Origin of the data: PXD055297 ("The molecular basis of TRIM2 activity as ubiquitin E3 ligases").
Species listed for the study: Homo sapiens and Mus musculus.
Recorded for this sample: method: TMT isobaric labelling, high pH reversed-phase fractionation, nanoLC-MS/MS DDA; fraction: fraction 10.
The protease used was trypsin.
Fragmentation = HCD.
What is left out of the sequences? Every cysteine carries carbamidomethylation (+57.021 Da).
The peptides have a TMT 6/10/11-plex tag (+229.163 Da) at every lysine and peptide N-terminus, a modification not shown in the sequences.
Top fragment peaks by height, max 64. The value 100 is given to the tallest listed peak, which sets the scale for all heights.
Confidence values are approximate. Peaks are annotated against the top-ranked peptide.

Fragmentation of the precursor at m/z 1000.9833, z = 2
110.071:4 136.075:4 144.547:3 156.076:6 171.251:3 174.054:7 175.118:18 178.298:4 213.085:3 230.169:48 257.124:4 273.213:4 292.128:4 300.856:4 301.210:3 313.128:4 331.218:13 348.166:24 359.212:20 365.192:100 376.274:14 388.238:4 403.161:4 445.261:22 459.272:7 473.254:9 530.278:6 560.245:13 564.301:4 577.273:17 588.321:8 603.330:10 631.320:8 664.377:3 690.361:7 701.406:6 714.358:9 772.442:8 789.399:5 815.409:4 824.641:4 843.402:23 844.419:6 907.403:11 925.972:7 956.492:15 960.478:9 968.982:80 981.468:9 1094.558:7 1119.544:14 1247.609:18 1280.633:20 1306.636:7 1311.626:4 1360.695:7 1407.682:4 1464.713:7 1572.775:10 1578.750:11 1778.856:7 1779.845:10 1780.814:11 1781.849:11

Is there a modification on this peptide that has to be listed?
Yes, it carries oxidation on M5 and oxidation to kynurenine on W13.

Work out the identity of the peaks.
  175.118 y1
  365.192 y2
  577.273 y4
  690.361 y5
  981.468 y7
  1094.558 y8
  359.212 b1
  473.254 b2
  530.278 b3
  631.320 b4
  907.403 b6
  1311.626 b9
  348.166 y2-NH3
  560.245 y4-NH3
  1306.636 y10-CH4SO
  1464.713 y12-CH4SO
  1578.750 y13-CH4SO
  714.358 b5-CH4SO
  843.402 b6-CH4SO
  956.492 b7-CH4SO
  1119.544 b8-CH4SO
  1247.609 b9-CH4SO
  1360.695 b10-CH4SO
  1407.682 b10-NH3
  1572.775 b12-CH4SO
  331.218 a1
  445.261 a2
  603.330 a4
  968.982 p-CH4SO++
  403.161 internal PDW[Trp->Kynurenin]
  136.075 immonium Y
  230.169 tag ion

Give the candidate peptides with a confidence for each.
ENGTM[Oxidation]EIYQLPDW[Trp->Kynurenin]R [0.90]

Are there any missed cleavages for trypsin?
Zero missed sites.